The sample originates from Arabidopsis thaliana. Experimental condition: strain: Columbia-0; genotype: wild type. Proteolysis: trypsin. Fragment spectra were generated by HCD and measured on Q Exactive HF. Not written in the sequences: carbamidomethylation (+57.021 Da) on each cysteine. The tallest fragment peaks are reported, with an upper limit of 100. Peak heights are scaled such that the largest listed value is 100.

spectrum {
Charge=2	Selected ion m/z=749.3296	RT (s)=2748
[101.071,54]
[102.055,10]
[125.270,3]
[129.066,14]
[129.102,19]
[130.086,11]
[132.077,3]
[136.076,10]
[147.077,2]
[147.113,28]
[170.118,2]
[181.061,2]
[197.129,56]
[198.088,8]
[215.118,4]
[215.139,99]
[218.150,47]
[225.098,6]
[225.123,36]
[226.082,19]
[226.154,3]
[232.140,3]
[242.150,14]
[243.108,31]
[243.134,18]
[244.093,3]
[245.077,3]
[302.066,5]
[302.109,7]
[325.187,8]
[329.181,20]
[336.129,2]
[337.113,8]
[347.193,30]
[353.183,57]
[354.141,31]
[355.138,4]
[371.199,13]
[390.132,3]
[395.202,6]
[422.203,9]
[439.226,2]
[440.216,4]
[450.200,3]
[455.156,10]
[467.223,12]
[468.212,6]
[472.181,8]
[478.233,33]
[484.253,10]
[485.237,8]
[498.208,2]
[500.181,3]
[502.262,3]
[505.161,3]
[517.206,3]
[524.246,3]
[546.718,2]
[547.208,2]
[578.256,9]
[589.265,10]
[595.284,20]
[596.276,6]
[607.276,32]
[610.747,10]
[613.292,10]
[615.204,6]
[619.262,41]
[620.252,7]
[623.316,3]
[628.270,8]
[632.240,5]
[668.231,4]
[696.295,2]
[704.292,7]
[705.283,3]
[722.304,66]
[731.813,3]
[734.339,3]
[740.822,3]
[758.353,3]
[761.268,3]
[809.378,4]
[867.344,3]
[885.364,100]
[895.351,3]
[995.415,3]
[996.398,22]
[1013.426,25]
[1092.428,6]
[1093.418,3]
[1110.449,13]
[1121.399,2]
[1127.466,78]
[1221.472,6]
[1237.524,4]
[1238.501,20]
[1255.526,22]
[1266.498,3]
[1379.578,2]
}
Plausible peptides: {"EIQNQYDEMEAK": "99%"}
Share of listed intensity explained: 75%
Bond coverage: 10 of 11
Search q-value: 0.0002
Measured neutral mass: 1496.645 Da
Order not shown by the fragments: E1-I2
Marked peaks:
| m/z | ion |
|---|---|
| 147.113 | y1 |
| 218.150 | y2 |
| 347.193 | y3 |
| 478.233 | y4 |
| 607.276 | y5 |
| 722.304 | y6 |
| 885.364 | y7 |
| 1013.426 | y8 |
| 1127.466 | y9 |
| 1255.526 | y10 |
| 628.270 | y10^2+ |
| 243.134 | b2 |
| 485.237 | b4 |
| 613.292 | b5 |
| 129.102 | y1-H2O |
| 130.086 | y1-NH3 |
| 329.181 | y3-H2O |
| 589.265 | y5-H2O |
| 704.292 | y6-H2O |
| 705.283 | y6-NH3 |
| 995.415 | y8-H2O |
| 996.398 | y8-NH3 |
| 498.208 | y8-H2O^2+ |
| 1110.449 | y9-NH3 |
| 1237.524 | y10-H2O |
| 1238.501 | y10-NH3 |
| 619.262 | y10-H2O^2+ |
| 225.123 | b2-H2O |
| 353.183 | b3-H2O |
| 467.223 | b4-H2O |
| 468.212 | b4-NH3 |
| 595.284 | b5-H2O |
| 758.353 | b6-H2O |
| 102.055 | a1 |
| 215.139 | a2 |
| 740.822 | prec-NH3^2+ |
| 242.150 | int IQ |
| 243.108 | int QN |
| 245.077 | int DE |
| 390.132 | int EME |
| 484.253 | int IQNQ |
| 505.161 | int DEME |
| 101.071 | immonium Q |
| 136.076 | immonium Y |